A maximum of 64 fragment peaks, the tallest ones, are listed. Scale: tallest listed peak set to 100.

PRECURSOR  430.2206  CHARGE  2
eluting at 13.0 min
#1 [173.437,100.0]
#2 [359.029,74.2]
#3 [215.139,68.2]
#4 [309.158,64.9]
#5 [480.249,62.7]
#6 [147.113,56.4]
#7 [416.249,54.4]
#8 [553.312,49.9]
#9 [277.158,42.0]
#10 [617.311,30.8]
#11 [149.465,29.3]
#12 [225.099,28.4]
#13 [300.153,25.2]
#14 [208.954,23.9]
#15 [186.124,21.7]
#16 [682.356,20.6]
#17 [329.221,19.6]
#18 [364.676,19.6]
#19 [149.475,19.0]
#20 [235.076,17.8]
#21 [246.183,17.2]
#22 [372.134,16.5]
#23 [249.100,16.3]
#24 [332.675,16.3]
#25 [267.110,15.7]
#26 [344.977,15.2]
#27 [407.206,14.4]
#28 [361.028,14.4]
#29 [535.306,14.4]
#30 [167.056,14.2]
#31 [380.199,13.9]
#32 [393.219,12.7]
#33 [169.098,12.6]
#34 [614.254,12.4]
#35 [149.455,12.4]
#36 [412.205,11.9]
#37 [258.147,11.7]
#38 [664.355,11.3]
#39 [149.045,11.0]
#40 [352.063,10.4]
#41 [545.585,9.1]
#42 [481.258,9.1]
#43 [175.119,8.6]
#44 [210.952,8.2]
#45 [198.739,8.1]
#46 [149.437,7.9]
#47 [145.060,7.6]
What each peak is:
147.113  y1 +K
246.183  y2 +V
393.219  y3 +M[Oxidation]
480.249  y4 +S
617.311  y5 +H
309.158  y5^2
380.199  b3 +LEH
614.254  b5 +SM[Oxidation]
329.221  y3-64
416.249  y4-64
553.312  y5-64
277.158  y5-64^2
300.153  y5-18^2
682.356  y6-64
364.676  y6-18^2
215.139  a2
372.134  int. HSM[Oxidation]
Suggested sequence: LEHSM[Oxidation]VK, confident
PTMs: oxidation on M5 | Chemical formula: C36H62N10O12S | Calculated mass: 858.4269 Da | Mass error: -0.3 ppm | Cleavages seen: 5 of 6 | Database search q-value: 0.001 | Precursor neutral mass: 858.427 Da

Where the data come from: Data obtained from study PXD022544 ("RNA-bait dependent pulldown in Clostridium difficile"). Organism of origin: Clostridioides difficile 630. Conditions of this sample: strain: 630; material: cell lysate; extract: RNA-bait pull-down eluate (streptavidin beads). The digest was prepared with trypsin. Tandem mass spectra were obtained on Orbitrap Fusion by means of HCD fragmentation.